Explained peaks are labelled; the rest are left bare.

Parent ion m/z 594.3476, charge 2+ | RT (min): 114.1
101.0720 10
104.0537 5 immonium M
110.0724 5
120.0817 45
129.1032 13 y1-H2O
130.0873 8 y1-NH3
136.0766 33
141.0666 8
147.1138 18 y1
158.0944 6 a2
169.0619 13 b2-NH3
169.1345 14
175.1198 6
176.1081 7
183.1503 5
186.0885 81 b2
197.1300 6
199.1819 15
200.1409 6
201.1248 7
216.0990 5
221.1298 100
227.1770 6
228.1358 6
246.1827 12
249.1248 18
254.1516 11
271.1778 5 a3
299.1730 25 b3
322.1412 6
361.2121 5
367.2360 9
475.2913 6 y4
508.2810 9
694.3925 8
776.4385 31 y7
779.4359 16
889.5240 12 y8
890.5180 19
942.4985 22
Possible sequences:
* ANLIGMINTIK	firm
Monoisotopic mass: 1186.6744 Da; Precursor mass error: +5.3 ppm; Share of listed intensity explained: 35%; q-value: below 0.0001; Protein: Uncharacterized protein (NUE2, A0A1D8PD60); Position in protein: 350-360; Measured neutral mass: 1186.681 Da; Stretches of unproven order: A1-N2, G5-I7, N8-I10

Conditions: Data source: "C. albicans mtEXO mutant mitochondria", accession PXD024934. Sampled organism(s): Candida albicans. The digestion used trypsin. Fragmentation was carried out by HCD, with LTQ Orbitrap Elite as the instrument.